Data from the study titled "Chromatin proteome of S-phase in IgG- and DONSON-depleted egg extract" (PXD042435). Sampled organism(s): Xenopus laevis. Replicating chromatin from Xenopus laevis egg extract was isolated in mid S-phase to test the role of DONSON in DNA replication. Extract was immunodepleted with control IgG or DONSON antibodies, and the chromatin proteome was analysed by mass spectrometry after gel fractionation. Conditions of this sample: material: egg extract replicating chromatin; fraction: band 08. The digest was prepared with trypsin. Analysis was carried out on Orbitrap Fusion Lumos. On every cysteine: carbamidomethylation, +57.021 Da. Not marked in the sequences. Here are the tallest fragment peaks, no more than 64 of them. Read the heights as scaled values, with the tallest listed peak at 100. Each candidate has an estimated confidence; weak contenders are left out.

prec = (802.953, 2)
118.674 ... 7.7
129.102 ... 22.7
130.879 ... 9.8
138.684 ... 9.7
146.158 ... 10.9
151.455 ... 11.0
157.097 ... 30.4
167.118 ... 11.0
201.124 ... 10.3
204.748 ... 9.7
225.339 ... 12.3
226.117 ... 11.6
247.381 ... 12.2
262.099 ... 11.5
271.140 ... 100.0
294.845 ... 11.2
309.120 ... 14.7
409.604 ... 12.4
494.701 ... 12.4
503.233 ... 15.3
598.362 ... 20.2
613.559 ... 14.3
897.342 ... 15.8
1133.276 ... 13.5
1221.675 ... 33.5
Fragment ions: 598.36 = y6 | 1221.68 = y13 | 157.10 = b2 +GV | 271.14 = b3 +N | 129.10 = a2 | 226.12 = internal PGA
Best match: GVNLPGAAVDLPAVSPK
Conf.: 90%
Mods: none
Bonds covered: 4 of 16
Measured neutral mass: 1603.891 Da
Residues the ladder does not order: G1-V2, P5-L11, P12-K17